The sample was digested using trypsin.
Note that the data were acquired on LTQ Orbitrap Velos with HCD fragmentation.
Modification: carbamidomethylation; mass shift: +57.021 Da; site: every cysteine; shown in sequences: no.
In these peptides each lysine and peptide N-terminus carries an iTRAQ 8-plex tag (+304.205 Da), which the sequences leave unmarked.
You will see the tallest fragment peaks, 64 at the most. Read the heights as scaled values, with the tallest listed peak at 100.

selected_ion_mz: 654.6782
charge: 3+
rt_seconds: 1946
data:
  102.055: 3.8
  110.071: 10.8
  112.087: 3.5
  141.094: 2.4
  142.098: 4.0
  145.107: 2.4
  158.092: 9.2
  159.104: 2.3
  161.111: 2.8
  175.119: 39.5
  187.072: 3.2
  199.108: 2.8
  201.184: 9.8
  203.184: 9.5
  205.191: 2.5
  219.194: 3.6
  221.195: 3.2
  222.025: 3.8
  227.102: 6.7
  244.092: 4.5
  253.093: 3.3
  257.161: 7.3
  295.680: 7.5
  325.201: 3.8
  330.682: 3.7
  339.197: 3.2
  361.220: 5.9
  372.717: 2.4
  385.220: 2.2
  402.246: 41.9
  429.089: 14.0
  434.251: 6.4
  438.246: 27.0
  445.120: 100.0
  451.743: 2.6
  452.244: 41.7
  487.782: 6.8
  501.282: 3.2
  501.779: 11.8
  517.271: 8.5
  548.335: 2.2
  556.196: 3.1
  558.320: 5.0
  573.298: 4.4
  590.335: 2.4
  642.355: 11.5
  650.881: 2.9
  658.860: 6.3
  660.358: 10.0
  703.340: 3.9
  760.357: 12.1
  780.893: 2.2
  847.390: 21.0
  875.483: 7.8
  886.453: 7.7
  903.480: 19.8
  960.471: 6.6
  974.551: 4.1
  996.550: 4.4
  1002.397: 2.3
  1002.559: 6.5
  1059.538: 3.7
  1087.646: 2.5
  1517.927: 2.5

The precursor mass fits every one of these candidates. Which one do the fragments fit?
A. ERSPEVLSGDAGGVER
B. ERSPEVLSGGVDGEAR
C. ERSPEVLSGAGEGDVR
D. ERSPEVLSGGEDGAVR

Which one? D, ERSPEVLSGGEDGAVR.

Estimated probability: 99%
Interpreted peaks: 102.055 (immonium E) | 112.087 (immonium R-NH3) | 158.092 (y1-NH3+) | 175.119 (y1+) | 187.072 (int(GE)) | 199.108 (int(PE-CO)) | 227.102 (int(PE)) | 244.092 (int(GGE)) | 257.161 (y2-NH3+) | 295.680 (b2++) | 330.682 (b3-NH3++) | 339.197 (b3++) | 385.220 (y4-NH3+) | 402.246 (y4+) | 434.251 (b1+) | 452.244 (b5++) | 501.779 (b6++) | 517.271 (y5+) | 558.320 (b7++) | 658.860 (b10++) | 660.358 (b3-NH3+) | 703.340 (y7+) | 760.357 (y8+) | 780.893 (b12++) | 847.390 (y9+) | 875.483 (a5+) | 886.453 (b5-NH3+) | 903.480 (b5+) | 960.471 (y10+) | 974.551 (a6+) | 1002.559 (b6+) | 1059.538 (y11+)